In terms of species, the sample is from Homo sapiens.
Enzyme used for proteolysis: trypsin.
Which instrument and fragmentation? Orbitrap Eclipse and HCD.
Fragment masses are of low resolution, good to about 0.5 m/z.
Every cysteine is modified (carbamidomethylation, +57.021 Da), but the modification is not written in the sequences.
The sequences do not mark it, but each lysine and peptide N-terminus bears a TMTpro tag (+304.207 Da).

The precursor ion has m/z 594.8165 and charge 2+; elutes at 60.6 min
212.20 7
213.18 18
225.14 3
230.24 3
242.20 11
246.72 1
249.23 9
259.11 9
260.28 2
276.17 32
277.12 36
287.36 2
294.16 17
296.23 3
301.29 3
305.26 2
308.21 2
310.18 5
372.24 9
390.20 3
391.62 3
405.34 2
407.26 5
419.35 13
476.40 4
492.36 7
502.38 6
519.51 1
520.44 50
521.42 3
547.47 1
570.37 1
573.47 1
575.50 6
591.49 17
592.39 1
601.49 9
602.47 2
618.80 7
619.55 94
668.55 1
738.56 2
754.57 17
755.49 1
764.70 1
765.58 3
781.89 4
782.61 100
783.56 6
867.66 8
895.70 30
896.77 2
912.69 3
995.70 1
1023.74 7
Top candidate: NSLYLQM(ox), probability 99%
Theoretical neutral mass: 1187.6181 Da | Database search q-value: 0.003 | Termini: one end was not made by the enzyme | Residues whose order the peaks leave open: S2-L3
Fragment ions: 276.17 = y2-18; 294.16 = y2; 407.26 = y3; 419.35 = b1; 591.49 = a3; 601.49 = b3-18; 619.55 = b3; 754.57 = a4; 765.58 = b4-17; 782.61 = b4; 783.56 = b4 13C; 867.66 = a5; 895.70 = b5; 896.77 = b5 13C; 1023.74 = b6